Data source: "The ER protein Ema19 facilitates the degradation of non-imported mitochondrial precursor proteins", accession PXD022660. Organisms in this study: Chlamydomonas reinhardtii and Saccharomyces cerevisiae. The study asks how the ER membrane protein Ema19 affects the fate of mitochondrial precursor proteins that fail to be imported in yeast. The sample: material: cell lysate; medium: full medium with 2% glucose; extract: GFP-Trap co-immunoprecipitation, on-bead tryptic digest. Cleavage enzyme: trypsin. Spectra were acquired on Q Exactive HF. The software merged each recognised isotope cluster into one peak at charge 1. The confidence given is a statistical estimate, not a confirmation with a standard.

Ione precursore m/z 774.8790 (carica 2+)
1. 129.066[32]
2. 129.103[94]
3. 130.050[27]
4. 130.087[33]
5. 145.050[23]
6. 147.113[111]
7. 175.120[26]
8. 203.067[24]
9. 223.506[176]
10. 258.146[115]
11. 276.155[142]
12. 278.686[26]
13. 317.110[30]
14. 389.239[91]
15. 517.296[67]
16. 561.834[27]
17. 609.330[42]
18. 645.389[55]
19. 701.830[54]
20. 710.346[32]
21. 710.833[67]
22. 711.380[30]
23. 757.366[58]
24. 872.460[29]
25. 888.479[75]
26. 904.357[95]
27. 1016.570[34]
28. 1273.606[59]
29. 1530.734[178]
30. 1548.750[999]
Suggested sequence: [Acetyl]-SSDNSKQDKQIEK
Estimated confidence: near certain
Modifications: acetylation on the N-terminus | Elemental formula: C62H105N19O27 | Monoisotopic mass: 1547.7427 Da | Error: +0.5 ppm | Explained intensity: 76% | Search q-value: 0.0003 | From protein: Mitochondrial oxaloacetate transport protein (OAC1, P32332) | Position in protein: 2-14 | Taxon: Saccharomyces cerevisiae | Stretches of unproven order: S2-D3, N4-S5, Q7-D8
Peak annotations: 147.113 = y1 | 276.155 = y2 | 389.239 = y3 | 517.296 = y4 | 645.389 = y5 | 888.479 = y7 | 1016.570 = y8 | 609.330 = y10²⁺ | 710.346 = y12²⁺ | 130.050 = b1 | 904.357 = b8 | 1273.606 = b11 | 701.830 = b12²⁺ | 129.103 = y1-H2O | 130.087 = y1-NH3 | 258.146 = y2-H2O | 1548.750 = parent | 317.110 = internal SDN